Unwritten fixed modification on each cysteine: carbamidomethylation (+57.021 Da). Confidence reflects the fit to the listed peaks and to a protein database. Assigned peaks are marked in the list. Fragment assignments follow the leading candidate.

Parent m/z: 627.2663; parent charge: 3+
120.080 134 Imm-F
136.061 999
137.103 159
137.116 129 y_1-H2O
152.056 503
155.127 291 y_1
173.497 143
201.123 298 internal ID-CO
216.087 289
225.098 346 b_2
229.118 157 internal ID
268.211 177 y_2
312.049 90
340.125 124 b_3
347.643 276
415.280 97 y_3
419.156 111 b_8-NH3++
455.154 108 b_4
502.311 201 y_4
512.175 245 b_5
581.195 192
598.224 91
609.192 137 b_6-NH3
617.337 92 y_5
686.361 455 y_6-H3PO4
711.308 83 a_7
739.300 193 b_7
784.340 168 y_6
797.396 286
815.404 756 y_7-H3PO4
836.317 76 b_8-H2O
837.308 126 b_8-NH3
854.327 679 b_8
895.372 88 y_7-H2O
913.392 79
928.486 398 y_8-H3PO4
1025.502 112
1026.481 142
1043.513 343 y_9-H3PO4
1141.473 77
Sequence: SHDDGNIDLES[+79.9663]DSFLK[+8.0142]
Assignment confidence: probable, 95%
Not ruled out: none close
Molecular formula: C69[13C]6H115N18[15N]2O34P; Theoretical neutral mass: 1878.7764 Da; Matched intensity: 64%; Source protein: Protein SON (SON, P18583); Position in protein: 142-157; Organism: Homo sapiens

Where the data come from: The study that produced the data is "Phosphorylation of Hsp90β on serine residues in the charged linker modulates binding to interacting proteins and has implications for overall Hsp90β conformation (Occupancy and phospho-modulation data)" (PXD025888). Sample origin: Homo sapiens. Which instrument? Orbitrap Fusion.